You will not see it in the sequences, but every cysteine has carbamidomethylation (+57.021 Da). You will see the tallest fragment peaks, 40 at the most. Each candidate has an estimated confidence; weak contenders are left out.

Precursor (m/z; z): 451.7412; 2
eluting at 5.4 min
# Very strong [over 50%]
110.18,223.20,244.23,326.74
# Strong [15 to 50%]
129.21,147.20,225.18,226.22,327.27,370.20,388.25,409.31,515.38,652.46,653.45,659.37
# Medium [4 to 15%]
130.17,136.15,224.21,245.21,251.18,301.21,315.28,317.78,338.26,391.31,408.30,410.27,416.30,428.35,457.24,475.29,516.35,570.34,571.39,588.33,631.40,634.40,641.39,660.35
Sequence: SYHSLAPK - very high, 99%
Mods: none; Calculated mass: 901.4658 Da; Mass error: +2.3 ppm; Explained intensity: 80%; Backbone bonds with an ion: 7 of 7; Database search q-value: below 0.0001; Organism: Nitrosopumilus maritimus
Annotation:
ion	m/z
a2	223.20
y2	244.23
y6²⁺	326.74
imm H	110.18
y6	652.46
y5	515.38
y1-H2O	129.21
b6	659.37
b3	388.25
y2-H2O	226.22
y1	147.20
b3-H2O	370.20
y6 13C	653.45
a6	631.40
y3	315.28
imm Y	136.15
b5-H2O	570.34
y7²⁺	408.30
b4	475.29
b6 13C	660.35
b6-H2O	641.39
y5 13C	516.35
b5	588.33
y4	428.35
b2	251.18
b4-H2O	457.24
b5-H2O 13C	571.39
y6-H2O	634.40

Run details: Taxonomy: Nitrosopumilus maritimus SCM1. Conditions of this sample: strain: SCM1; material: whole cells; medium: trace metal clean medium with 1 mM ammonia. The proteins had been digested by trypsin. Measurements were performed with Orbitrap Fusion as the instrument. Fragments were measured at unit resolution, so match them within 0.5 m/z.